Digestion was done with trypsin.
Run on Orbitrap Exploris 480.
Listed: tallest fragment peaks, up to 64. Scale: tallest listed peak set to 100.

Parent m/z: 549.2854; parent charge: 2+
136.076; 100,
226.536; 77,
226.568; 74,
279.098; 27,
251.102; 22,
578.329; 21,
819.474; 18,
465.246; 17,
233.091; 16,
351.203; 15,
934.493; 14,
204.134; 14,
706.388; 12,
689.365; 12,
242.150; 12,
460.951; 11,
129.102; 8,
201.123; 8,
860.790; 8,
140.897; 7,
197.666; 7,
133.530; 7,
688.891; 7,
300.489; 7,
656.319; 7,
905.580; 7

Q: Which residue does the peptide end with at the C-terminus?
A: That is lysine (K).

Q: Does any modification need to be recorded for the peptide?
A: None.

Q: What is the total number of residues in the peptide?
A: Number of residues: 9.

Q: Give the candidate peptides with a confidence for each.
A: YDIQLNFGK
Est. probability: 99%

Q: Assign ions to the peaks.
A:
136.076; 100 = Imm-Y,
226.536; 77 = unassigned,
226.568; 74 = unassigned,
279.098; 27 = b2,
251.102; 22 = a2,
578.329; 21 = y5,
819.474; 18 = y7,
465.246; 17 = y4,
233.091; 16 = unassigned,
351.203; 15 = y3,
934.493; 14 = y8,
204.134; 14 = y2,
706.388; 12 = y6,
689.365; 12 = y6-NH3,
242.150; 12 = int IQ,
460.951; 11 = unassigned,
129.102; 8 = y1-H2O,
201.123; 8 = unassigned,
860.790; 8 = unassigned,
140.897; 7 = unassigned,
197.666; 7 = unassigned,
133.530; 7 = unassigned,
688.891; 7 = unassigned,
300.489; 7 = unassigned,
656.319; 7 = unassigned,
905.580; 7 = unassigned

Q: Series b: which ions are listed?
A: b2.